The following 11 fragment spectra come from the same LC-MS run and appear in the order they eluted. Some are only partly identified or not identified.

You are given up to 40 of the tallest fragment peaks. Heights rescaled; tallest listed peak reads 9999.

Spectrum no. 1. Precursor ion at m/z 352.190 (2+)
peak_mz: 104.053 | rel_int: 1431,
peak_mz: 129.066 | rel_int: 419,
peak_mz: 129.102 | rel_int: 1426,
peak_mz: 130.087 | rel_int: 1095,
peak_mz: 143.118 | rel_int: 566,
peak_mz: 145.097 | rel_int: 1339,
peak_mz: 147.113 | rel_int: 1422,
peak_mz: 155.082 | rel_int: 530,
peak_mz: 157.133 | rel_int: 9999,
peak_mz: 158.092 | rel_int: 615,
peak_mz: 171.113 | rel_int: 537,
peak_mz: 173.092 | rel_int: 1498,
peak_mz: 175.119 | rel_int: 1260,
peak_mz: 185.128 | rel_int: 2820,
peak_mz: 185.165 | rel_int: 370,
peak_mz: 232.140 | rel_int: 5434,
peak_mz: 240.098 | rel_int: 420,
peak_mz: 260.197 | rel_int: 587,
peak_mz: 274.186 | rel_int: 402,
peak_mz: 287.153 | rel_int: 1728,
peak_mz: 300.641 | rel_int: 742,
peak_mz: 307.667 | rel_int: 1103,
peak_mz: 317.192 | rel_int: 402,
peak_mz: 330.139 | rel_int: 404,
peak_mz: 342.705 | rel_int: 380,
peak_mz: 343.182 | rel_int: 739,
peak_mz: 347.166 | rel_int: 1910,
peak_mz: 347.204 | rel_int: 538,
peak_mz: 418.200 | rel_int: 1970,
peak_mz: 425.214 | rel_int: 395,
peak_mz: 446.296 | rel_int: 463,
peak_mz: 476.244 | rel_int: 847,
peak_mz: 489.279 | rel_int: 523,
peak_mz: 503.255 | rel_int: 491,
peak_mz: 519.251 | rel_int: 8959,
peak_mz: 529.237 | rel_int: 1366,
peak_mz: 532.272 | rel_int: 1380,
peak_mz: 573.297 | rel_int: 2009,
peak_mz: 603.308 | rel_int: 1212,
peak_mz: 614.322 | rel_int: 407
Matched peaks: y1 +R (175.12); y2 +G (232.14); y3 +D (347.17); y4 +A (418.20); y5 +T (519.25); b2 +AL (185.13); y1-NH3 (158.09); y3-NH3 (330.14); y6-H2O (614.32); y6-H2O²⁺ (307.67); a2 (157.13); parent-H2O²⁺ (343.18); TA-CO internal (145.10); TA-H2O internal (155.08); TA internal (173.09)
Putative IDs:
* ALTADGR (0.85)

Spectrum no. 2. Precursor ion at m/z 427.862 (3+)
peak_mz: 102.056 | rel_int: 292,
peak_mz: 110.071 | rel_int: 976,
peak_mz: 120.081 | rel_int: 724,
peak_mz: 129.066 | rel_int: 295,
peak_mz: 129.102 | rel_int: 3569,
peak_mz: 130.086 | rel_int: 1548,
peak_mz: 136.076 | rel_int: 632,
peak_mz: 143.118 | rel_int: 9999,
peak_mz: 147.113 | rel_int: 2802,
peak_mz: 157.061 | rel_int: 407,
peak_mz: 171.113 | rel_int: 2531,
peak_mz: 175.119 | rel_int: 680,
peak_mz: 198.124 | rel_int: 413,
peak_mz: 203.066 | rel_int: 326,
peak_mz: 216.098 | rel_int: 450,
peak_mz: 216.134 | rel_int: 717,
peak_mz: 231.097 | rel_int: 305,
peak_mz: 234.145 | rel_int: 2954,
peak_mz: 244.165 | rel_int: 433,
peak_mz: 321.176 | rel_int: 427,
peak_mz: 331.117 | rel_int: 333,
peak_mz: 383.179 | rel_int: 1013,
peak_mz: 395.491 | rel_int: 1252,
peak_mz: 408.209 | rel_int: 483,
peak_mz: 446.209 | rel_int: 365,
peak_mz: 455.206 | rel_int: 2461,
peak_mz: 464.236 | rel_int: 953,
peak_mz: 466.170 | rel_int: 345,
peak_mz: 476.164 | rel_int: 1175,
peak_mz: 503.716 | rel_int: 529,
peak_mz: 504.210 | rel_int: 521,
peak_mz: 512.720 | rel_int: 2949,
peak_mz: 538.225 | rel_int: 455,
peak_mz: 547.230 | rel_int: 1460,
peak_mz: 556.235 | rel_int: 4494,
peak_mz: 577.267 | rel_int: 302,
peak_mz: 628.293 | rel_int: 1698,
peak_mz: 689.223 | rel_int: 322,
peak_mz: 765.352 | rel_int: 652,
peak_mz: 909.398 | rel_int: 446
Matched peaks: -
Putative IDs: no confident match

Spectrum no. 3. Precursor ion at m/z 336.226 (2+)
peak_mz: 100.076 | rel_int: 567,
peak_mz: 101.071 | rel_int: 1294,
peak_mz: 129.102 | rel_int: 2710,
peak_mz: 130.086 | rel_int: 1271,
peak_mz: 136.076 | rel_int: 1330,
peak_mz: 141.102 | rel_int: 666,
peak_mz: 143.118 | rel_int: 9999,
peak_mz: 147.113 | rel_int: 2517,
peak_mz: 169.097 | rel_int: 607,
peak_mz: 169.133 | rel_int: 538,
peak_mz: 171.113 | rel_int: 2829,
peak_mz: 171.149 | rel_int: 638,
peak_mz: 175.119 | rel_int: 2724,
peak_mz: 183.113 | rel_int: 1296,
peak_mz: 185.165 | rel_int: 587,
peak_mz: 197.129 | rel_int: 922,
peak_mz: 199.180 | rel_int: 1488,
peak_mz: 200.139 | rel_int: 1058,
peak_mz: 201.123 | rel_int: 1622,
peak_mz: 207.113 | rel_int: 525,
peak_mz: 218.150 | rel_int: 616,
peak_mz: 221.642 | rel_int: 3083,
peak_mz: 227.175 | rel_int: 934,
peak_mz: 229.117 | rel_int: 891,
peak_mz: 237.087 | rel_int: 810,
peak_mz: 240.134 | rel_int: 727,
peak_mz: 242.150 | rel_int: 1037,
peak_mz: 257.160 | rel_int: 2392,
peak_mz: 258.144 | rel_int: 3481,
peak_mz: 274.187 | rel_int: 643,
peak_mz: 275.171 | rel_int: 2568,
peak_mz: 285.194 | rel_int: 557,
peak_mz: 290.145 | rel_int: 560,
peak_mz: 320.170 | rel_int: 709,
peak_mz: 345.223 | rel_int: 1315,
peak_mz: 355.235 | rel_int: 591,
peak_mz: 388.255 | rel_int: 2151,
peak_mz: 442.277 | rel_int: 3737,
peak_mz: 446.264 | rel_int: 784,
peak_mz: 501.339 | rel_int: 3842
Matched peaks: y1 +K (147.11); y2 +A (218.15); y3 +G (275.17); y4 +I (388.26); y5 +L (501.34); b2 +VA (171.11); y1-H2O (129.10); y1-NH3 (130.09); y2-H2O (200.14); y2-NH3 (201.12); y3-H2O (257.16); y3-NH3 (258.14); a2 (143.12); LI-CO internal (199.18); LI internal (227.18); IGA internal (242.15); ALIG internal (355.24)
Putative IDs:
* VALIGAK (0.85)

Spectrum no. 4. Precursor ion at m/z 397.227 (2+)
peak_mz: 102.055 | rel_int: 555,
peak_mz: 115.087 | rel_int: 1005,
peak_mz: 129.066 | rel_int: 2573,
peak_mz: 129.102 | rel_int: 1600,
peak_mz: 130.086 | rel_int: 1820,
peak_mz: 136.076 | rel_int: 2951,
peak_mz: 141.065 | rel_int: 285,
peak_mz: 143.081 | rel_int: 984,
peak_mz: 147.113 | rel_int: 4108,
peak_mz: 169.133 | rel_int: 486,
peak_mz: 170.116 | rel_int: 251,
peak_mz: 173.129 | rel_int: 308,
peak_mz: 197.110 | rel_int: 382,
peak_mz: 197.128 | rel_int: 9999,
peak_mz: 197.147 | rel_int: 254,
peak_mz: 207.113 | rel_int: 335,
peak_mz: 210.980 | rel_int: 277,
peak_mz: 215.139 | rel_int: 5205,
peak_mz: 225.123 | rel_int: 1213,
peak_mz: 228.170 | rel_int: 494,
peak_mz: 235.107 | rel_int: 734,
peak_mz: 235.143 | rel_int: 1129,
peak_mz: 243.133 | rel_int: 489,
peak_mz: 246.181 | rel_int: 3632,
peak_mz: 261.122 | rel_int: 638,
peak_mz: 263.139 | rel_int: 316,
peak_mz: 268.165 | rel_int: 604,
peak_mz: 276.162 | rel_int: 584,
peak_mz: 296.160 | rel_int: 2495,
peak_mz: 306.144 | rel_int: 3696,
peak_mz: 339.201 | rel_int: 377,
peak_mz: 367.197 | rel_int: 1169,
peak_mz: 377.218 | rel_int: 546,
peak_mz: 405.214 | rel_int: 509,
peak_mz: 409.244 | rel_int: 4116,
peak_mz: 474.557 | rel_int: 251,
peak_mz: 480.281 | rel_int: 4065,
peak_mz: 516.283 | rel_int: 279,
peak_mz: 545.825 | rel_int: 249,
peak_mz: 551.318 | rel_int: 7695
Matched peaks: y1 +K (147.11); y2 +V (246.18); y3 +Y (409.24); y4 +A (480.28); y5 +A (551.32); y5²⁺ (276.16); b2 +EI (243.13); y1-H2O (129.10); y1-NH3 (130.09); y2-H2O (228.17); b2-H2O (225.12); b3-H2O (296.16); b4-H2O (367.20); a1 (102.06); a2 (215.14); AA-CO internal (115.09); AA internal (143.08); AY-CO internal (207.11); AY internal (235.11); YV-CO internal (235.14); YV internal (263.14); AAY internal (306.14); AAYV internal (405.21); imm. Y (136.08)
Putative IDs:
* EIAAYVK (0.90)

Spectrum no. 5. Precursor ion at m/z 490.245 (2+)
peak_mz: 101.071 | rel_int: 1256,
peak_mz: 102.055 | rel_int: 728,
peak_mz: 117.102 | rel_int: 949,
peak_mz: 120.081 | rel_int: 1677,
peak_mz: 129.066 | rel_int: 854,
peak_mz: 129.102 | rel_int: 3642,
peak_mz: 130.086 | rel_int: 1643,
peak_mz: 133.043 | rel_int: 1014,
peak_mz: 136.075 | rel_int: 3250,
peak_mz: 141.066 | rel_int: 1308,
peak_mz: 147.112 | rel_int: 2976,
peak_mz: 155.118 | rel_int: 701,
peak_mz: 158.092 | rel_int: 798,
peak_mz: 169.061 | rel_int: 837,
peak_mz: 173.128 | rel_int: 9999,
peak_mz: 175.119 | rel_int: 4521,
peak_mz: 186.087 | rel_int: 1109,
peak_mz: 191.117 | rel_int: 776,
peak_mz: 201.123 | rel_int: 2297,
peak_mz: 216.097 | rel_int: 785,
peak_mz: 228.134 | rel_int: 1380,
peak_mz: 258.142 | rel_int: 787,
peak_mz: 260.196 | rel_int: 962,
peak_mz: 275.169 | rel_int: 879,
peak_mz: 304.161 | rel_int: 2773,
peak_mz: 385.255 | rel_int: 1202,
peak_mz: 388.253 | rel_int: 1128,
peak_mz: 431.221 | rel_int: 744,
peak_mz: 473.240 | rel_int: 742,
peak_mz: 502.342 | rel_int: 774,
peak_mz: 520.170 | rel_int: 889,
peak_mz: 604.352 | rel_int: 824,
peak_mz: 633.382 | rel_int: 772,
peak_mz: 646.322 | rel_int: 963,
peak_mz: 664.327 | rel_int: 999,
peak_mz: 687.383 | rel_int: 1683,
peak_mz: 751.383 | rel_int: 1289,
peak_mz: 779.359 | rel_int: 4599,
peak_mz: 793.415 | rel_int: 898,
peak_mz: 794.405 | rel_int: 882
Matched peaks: y1 +K (147.11); y2 +L (260.20); y6 (664.33); y7 +D (779.36); b2 +TV (201.12); y1-H2O (129.10); y1-NH3 (130.09); y6-H2O (646.32); a2 (173.13)
Putative IDs:
* TVDSDMALK (0.60)

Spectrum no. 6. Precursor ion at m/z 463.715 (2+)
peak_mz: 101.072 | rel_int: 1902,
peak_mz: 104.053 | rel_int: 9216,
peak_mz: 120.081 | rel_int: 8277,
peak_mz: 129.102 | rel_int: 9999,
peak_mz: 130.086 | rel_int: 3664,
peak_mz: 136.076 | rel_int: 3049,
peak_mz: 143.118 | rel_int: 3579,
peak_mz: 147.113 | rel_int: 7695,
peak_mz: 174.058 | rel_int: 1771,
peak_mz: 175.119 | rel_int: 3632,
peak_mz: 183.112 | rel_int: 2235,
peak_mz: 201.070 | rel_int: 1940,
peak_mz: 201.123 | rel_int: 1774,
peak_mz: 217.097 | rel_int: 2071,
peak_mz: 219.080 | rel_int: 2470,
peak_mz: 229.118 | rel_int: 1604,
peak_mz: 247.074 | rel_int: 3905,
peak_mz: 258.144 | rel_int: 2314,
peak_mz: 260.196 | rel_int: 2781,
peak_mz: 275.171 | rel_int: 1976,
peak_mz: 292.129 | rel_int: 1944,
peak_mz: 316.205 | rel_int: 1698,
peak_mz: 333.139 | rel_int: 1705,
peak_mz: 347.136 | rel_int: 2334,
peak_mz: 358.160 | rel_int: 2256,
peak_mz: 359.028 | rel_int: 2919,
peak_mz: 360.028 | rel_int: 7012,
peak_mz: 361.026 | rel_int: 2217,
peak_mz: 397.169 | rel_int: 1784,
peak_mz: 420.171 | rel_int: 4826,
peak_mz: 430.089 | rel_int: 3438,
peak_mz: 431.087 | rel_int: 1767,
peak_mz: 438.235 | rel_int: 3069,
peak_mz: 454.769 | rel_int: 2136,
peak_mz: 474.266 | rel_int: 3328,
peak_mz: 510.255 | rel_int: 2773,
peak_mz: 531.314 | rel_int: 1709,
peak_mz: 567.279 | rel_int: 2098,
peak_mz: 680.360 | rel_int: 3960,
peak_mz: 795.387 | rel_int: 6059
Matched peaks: y1 +K (147.11); y2 +Q (275.17); y3 +Y (438.24); y4 +E (567.28); y5 +L (680.36); y6 +D (795.39); b2 +MD (247.07); y1-H2O (129.10); y1-NH3 (130.09); y2-NH3 (258.14); a2 (219.08); DLE internal (358.16); imm. Q (101.07); imm. M (104.05); imm. Y (136.08)
Putative IDs:
* MDLEYQK (0.90)

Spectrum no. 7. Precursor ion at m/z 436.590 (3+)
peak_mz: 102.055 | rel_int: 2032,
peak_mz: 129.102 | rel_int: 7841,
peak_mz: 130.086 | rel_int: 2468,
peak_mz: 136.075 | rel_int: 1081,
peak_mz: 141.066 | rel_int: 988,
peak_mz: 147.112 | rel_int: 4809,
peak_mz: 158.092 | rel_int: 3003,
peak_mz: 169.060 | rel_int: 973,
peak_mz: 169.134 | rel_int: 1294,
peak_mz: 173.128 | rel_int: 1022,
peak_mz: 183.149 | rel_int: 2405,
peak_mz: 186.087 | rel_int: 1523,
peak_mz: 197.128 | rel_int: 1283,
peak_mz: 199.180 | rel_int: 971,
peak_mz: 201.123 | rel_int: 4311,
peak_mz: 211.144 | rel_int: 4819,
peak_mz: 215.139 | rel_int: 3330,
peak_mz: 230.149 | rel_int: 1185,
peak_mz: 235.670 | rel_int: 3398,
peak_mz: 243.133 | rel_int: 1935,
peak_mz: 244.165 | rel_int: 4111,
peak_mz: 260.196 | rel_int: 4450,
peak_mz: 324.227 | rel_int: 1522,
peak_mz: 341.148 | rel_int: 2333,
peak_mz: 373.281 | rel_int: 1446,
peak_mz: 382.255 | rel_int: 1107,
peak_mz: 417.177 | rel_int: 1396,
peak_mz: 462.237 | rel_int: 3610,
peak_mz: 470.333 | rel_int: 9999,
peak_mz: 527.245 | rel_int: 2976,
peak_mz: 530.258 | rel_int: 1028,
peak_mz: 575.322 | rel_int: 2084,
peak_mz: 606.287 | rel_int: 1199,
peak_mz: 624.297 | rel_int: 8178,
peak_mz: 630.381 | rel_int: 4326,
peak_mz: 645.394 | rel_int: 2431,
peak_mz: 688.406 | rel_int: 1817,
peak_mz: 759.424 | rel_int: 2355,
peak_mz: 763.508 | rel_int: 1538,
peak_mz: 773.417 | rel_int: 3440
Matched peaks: y1 +K (147.11); y2 +L (260.20); y3 +L (373.28); y4 +P (470.33); y4²⁺ (235.67); y7 +PPV (763.51); y7²⁺ (382.26); y1-H2O (129.10); y1-NH3 (130.09); b2-H2O (169.06); b5-H2O (527.25); b6-H2O (624.30); a1 (102.06); PLL internal (324.23)
Putative IDs:
* EGETKPPVPLLK (0.90)

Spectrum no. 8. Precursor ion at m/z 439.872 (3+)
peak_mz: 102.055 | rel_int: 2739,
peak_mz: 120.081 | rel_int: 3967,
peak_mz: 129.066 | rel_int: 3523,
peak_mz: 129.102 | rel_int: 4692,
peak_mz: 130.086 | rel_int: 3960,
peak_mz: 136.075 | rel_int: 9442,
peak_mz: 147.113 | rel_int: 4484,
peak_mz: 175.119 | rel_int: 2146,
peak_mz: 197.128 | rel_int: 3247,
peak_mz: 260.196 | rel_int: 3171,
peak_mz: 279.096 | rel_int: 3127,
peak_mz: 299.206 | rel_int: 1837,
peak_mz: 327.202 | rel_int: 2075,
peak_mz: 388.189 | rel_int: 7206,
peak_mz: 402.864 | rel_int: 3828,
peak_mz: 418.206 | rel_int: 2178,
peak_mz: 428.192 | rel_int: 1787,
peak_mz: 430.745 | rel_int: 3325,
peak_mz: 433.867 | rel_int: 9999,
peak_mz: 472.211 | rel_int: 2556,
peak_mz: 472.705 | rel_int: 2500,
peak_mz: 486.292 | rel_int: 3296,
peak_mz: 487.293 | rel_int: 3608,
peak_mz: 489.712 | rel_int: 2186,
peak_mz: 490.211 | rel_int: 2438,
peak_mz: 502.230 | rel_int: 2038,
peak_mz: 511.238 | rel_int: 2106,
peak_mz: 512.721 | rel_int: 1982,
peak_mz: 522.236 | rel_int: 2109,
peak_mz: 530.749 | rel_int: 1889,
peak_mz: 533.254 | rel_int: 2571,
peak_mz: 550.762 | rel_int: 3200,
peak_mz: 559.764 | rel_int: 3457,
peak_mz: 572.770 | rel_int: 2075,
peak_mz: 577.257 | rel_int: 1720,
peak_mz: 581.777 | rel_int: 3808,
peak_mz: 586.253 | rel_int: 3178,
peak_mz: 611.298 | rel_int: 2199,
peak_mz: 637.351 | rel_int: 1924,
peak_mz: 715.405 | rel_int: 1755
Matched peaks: -
Putative IDs: unassigned

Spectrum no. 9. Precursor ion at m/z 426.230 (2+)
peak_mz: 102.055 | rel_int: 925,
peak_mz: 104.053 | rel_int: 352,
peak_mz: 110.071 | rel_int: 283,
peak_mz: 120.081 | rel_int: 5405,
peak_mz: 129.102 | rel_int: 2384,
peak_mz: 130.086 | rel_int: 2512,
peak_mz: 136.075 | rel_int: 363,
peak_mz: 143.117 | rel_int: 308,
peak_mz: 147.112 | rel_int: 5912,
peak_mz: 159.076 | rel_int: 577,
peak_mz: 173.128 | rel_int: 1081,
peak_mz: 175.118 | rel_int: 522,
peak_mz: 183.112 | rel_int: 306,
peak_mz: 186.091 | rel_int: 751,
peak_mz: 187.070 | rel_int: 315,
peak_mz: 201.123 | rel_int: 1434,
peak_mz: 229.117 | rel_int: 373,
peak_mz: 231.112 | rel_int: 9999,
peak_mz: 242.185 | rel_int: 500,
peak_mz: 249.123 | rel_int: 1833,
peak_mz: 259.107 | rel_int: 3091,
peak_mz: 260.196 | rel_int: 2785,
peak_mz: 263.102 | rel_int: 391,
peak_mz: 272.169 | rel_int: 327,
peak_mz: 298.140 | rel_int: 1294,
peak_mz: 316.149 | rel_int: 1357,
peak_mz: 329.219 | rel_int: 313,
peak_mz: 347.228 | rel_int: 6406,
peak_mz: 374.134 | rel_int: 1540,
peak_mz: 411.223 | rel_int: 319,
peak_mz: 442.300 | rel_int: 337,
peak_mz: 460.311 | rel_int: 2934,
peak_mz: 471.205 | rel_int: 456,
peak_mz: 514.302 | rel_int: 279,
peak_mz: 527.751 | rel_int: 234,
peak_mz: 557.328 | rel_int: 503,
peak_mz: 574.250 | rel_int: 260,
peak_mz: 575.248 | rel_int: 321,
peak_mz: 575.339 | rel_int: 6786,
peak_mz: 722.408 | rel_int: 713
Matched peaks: y1 +K (147.11); y2 +L (260.20); y3 +S (347.23); y4 +L (460.31); y5 +D (575.34); y6 +F (722.41); y1-H2O (129.10); y1-NH3 (130.09); y2-H2O (242.19); y3-H2O (329.22); y4-H2O (442.30); y5-H2O (557.33); b2-H2O (259.11); b3-H2O (374.13); b5-H2O (574.25); a1 (102.06); a2 (249.12); LS-CO internal (173.13); LS-H2O internal (183.11); LS internal (201.12); DL internal (229.12); FD internal (263.10); DLS-H2O internal (298.14); DLS internal (316.15); imm. F (120.08)
Putative IDs:
* EFDLSLK (0.99)

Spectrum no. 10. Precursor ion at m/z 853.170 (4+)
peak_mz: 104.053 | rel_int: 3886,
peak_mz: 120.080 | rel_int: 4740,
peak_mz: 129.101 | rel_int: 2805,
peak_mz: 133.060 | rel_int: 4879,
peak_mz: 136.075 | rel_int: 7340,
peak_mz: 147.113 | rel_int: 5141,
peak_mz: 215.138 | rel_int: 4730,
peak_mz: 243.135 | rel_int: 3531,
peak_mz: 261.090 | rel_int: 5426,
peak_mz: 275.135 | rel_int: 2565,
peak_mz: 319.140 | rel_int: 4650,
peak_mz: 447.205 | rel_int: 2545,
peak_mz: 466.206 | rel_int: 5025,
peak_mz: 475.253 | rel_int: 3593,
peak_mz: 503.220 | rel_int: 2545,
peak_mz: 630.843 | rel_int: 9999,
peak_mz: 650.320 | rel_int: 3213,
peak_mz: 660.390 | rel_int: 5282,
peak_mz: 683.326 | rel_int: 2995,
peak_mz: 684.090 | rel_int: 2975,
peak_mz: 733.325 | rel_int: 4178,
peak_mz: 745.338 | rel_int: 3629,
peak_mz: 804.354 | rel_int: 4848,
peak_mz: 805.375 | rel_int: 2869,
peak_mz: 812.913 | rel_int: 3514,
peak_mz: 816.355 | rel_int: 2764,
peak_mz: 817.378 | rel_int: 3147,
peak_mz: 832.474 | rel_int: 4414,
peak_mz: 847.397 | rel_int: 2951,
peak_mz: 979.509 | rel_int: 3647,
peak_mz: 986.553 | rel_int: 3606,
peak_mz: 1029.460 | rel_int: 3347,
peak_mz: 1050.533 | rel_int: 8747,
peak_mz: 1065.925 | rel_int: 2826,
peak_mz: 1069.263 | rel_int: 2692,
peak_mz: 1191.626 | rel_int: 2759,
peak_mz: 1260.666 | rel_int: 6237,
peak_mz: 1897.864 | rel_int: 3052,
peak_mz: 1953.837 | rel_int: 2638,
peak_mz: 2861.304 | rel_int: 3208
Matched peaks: -
Putative IDs: no reliable match

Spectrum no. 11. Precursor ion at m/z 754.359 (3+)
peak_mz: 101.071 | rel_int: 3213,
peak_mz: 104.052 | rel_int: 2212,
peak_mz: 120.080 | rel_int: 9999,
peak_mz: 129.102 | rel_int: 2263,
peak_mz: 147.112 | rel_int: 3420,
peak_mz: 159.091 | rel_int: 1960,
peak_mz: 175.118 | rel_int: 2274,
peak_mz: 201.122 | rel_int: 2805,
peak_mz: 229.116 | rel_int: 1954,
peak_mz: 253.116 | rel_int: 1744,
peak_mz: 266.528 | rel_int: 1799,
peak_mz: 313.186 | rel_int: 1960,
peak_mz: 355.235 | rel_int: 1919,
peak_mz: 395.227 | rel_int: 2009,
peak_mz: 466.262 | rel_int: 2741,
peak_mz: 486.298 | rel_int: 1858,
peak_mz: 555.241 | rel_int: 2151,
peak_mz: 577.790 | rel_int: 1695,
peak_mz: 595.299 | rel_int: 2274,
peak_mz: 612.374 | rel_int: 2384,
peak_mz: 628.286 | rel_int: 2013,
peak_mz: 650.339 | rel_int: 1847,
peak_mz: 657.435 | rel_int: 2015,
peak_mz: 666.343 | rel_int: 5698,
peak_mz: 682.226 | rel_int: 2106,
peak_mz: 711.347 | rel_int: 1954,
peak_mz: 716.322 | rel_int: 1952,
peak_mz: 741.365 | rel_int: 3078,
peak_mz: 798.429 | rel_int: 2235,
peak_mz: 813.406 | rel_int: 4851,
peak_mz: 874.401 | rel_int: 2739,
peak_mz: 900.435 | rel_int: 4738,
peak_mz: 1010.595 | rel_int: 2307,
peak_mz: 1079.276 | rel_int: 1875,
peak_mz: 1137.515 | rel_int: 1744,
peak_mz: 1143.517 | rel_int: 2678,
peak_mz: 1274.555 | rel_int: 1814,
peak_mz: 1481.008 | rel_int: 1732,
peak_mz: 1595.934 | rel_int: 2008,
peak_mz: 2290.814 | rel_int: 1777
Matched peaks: -
Putative IDs: unidentified

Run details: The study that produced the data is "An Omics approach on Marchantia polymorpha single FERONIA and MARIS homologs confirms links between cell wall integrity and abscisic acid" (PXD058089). The sample under study is from Marchantia polymorpha. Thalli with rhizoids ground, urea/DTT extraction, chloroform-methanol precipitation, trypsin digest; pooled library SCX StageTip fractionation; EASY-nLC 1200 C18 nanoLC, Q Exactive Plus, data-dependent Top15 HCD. The digest was prepared with trypsin. Which instrument and fragmentation? Q Exactive Plus and HCD.